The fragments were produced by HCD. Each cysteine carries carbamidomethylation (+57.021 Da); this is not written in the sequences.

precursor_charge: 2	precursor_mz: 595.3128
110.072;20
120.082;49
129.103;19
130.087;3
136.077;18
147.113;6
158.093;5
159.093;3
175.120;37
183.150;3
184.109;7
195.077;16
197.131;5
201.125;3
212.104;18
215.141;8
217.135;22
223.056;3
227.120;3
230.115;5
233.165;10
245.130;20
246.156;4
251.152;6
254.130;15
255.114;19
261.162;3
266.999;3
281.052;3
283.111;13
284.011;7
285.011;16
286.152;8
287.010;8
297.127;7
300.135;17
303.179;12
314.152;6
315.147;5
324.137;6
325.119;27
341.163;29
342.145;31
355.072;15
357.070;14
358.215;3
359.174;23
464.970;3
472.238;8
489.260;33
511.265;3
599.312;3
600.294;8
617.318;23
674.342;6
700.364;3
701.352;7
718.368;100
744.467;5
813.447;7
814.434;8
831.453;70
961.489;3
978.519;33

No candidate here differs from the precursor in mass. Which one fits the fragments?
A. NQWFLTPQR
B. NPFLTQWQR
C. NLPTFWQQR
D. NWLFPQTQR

Answer: B
The b and y ion matches total 2 for A, 9 for B, 3 for C and 2 for D.

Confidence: firm
Identified fragments:
mz,ion
718.37,y5
831.45,y6
120.08,immonium F
175.12,y1
489.26,y3
978.52,y7
342.15,b3-17
341.16,b3-18
359.17,b3
617.32,y4
217.14,int. PF-28
245.13,int. PF
212.10,b2
195.08,b2-17
303.18,y2
233.17,int. FL-28
472.24,y3-17
215.14,int. LT
286.15,y2-17
600.29,y4-17
184.11,a2
813.45,y6-18
230.12,int. TQ
315.15,int. QW
158.09,y1-17
197.13,int. LT-18
261.16,int. FL
358.22,int. PFL
159.09,immonium W
961.49,y7-17
599.31,y4-18